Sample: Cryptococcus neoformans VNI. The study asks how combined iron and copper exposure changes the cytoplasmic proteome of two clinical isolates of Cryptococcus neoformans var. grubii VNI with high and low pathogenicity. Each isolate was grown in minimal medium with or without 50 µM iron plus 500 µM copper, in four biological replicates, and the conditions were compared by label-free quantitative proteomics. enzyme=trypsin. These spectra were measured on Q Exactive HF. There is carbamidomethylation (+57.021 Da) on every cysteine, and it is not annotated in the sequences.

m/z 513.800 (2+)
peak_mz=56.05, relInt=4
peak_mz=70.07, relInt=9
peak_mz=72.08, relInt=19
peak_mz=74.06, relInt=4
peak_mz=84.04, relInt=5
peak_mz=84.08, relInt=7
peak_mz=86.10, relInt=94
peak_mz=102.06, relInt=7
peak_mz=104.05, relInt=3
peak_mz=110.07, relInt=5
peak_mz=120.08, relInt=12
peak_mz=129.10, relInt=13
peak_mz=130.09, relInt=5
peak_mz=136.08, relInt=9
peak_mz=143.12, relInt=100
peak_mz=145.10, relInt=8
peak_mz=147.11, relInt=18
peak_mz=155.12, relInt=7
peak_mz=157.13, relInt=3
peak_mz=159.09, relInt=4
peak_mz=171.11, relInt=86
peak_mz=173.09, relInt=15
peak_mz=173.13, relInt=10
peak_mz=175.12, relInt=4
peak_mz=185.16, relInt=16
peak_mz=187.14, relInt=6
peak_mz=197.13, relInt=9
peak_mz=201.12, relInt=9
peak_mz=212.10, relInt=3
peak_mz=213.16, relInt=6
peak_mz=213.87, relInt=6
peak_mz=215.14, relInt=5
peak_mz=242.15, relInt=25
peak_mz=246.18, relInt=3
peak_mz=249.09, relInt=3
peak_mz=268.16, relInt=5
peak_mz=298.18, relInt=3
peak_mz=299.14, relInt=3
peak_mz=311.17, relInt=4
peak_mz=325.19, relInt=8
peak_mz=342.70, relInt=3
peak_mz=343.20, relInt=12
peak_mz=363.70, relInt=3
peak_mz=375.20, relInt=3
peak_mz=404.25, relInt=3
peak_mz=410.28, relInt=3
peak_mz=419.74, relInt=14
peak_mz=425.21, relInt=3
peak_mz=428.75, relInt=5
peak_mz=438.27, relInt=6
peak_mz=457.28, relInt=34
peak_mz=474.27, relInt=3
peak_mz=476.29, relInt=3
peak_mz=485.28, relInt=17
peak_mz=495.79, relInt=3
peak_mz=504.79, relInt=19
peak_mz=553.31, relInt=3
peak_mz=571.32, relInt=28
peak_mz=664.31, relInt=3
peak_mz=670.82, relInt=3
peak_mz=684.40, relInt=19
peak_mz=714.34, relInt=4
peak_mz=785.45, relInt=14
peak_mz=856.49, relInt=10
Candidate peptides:
1. GLATLNPNVK (confidence 0.99)
Chemical formula: C45H79N13O14
Monoisotopic mass: 1025.5869 Da
Explained intensity: 78%
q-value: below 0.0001
Neutral mass: 1025.585 Da
Order taken from the database: G1-L2, P7-N8
Peak labels: 70.07 immonium P, 72.08 immonium V, 74.06 immonium T, 84.08 immonium K-NH3, 86.10 immonium L/I, 129.10 y1-H2O, 130.09 y1-NH3, 143.12 a2, 145.10 int(AT-CO), 147.11 y1, 171.11 b2, 173.09 int(AT), 187.14 int(TL-CO), 197.13 int(TL-H2O), 212.10 int(NP), 215.14 int(TL), 242.15 b3, 246.18 y2, 311.17 int(PNV), 325.19 b4-H2O, 342.70 y6 2+, 343.20 b4, 419.74 y8-H2O 2+, 425.21 int(NPNV), 428.75 y8 2+, 438.27 b5-H2O, 457.28 y4, 476.29 y9-H2O 2+, 504.79 p-H2O 2+, 571.32 y5, 684.40 y6, 785.45 y7, 856.49 y8